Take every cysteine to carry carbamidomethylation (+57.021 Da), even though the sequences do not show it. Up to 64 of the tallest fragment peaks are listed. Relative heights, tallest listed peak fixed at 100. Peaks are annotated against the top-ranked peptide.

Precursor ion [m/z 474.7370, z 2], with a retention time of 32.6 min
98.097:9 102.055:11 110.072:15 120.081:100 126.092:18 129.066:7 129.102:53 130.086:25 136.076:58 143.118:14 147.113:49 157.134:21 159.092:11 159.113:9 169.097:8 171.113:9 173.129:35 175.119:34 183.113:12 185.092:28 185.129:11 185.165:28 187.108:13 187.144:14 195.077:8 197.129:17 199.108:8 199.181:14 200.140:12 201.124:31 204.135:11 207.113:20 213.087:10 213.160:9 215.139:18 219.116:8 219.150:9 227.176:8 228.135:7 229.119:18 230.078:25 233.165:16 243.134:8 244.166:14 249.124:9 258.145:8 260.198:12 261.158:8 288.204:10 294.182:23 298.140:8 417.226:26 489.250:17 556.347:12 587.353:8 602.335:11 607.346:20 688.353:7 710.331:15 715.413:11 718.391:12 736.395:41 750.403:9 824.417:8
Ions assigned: 147.11 y1 +K, 294.18 y2 +F, 607.35 y5 +AEI, 736.40 y6 +E, 417.23 y7^2+ +P, 213.09 b2 +DP, 129.10 y1-18, 130.09 y1-17, 195.08 b2-18, 185.09 a2, 298.14 internal PEA, 102.06 Imm-E, 120.08 Imm-F
Rank 1: DPEAEIFK
Assignment confidence: 99%
Alternative assignments: n/a
Formula: C43H65N9O15
Calculated mass: 947.4600 Da
Share of listed intensity explained: 35%
Bonds covered: 5 of 7
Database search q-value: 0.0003
Precursor neutral mass: 947.459 Da

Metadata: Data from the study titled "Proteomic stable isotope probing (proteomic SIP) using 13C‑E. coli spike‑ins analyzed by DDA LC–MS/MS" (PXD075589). Recorded for this sample: organism: mouse gut microbiome with Escherichia coli spike-in; material: feces peptides spiked with E. coli peptides; treatment: 13C-labeled E. coli peptide spike-in; dose: 2 atom% 13C. Digestion protease: trypsin. Spectra were recorded on Orbitrap Fusion using HCD fragmentation.